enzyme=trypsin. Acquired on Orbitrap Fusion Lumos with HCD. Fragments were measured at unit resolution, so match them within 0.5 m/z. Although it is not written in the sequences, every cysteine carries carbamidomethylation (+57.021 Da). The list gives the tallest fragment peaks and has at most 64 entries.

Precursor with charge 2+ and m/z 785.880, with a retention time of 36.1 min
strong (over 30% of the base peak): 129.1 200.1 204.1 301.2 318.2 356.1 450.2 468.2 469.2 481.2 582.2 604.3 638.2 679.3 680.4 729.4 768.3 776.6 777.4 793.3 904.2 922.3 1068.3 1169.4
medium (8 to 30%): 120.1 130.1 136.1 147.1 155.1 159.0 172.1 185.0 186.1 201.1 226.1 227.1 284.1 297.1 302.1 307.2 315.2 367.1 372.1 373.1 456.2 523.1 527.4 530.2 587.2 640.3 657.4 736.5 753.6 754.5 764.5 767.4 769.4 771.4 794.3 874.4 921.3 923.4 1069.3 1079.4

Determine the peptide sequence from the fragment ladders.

For precursor m/z 785.880 and charge 2+: neutral mass 1569.745 Da.

Reading from the C-terminal end, the y series starts at water plus a proton (19.018):
y2 204.1: +185.1 = tentatively A + N, or G + K/Q, order unknown
y ion 318.2: +114.1 = maybe N, or G + G
y ion 481.2: +163.0 = Y
y ion 582.2: +101.0 = T
y ion 679.3: +97.1 = P
y ion 793.3: +114.0 = N
y ion 921.3: +128.0 = K/Q
y ion 1068.3: +147.0 = F
y ion 1169.4: +101.1 = T
What remains between the final y ion and the whole peptide (MH+)? 401.4 = residues not identified by this step

b fragments, read from the N-terminus, starting with one proton (1.007):
b2 200.1: +199.1 = tentatively A + K/Q, order unknown
b3 301.2: +101.1 = T

b 301.2 plus y 1169.4 differs from the neutral mass plus two protons by 101.2 = T

Reading, N- to C-terminus: [gap 199.1]TTTF(K/Q)NPTY[gap 114.1][gap 185.1] (unresolved stretches are given as masses).

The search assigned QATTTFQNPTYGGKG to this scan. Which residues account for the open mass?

QA weighs 199.096, for the gap of 199.1.
GG weighs 114.043, for the gap of 114.1.
KG weighs 185.116, for the gap of 185.1.
Calculated mass 1569.742 Da; observed 1569.745 Da.

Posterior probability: 99%
Labelled peaks: 204.1: y2, 318.2: y4, 481.2: y5, 582.2: y6, 679.3: y7, 793.3: y8, 921.3: y9, 1068.3: y10, 1169.4: y11, 200.1: b2, 301.2: b3, 186.1: y2-H2O, 284.1: b3-NH3, 874.4: b8-H2O, 172.1: a2, 776.6: prec-H2O++, 120.1: imm(F), 136.1: imm(Y), 680.4: y7 isotope, 794.3: y8 isotope, 1069.3: y10 isotope